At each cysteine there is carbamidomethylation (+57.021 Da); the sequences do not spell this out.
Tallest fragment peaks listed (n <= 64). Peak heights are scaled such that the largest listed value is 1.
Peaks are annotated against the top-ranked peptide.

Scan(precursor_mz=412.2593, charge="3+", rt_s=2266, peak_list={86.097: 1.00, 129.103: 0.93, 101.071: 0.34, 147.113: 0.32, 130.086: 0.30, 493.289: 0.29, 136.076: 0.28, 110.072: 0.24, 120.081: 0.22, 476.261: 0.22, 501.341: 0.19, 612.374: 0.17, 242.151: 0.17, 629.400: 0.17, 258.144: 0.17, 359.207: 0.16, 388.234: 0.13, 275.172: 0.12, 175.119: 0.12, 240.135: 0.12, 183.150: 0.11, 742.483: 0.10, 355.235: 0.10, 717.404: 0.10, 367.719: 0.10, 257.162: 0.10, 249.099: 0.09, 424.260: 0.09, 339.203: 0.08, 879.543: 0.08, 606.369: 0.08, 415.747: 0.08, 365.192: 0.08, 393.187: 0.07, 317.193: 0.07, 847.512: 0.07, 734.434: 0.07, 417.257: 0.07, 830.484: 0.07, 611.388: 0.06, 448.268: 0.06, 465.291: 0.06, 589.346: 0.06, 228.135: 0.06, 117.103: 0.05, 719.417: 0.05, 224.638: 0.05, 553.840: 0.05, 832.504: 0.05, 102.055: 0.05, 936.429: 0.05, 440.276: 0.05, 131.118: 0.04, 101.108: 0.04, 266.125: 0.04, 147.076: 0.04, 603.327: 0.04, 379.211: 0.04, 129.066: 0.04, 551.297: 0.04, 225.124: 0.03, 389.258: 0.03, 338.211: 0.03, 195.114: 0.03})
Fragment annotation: y1 +K (147.113), y2 +Q (275.172), y4 +LL (501.341), y5 +Q (629.400), y6 +I (742.483), y7 +H (879.543), y7^2 (440.276), y9^2 +VQ (553.840), b4 (493.289), b5 +I (606.369), b6 +Q (734.434), b6^2 (367.719), b7 +L (847.512), b7^2 (424.260), y1-18 (129.103), y1-17 (130.086), y2-18 (257.162), y2-17 (258.144), y5-17 (612.374), b3-17 (339.203), b4-17 (476.261), b5-17 (589.346), b6-17 (717.404), b6-17^2 (359.207), b7-17 (830.484), b7-17^2 (415.747), a1 (101.108), a4 (465.291), int(VQ) (228.135), int(IQ) (242.151), int(QH) (266.125), int(IQL) (355.235), int(VQH) (365.192), int(QHI) (379.211), imm(L/I) (86.097), imm(Q) (101.071), imm(H) (110.072)
Peptide matches:
#1 KVQHIQLLQK [secure]
Formula: C56H99N17O14; Precursor error: +0.3 ppm; Bond coverage: 8 of 9; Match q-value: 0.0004; Observed mass: 1233.756 Da; Cleavage: one end was not made by the enzyme

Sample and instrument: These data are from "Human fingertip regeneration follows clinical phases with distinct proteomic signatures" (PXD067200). Biological source: Homo sapiens. Sample details: material: wound fluid; clinical group: fingertip amputation wound; treatment: silicone finger cap. The enzyme used for digestion was trypsin. Tandem mass spectra were obtained on Q Exactive HF.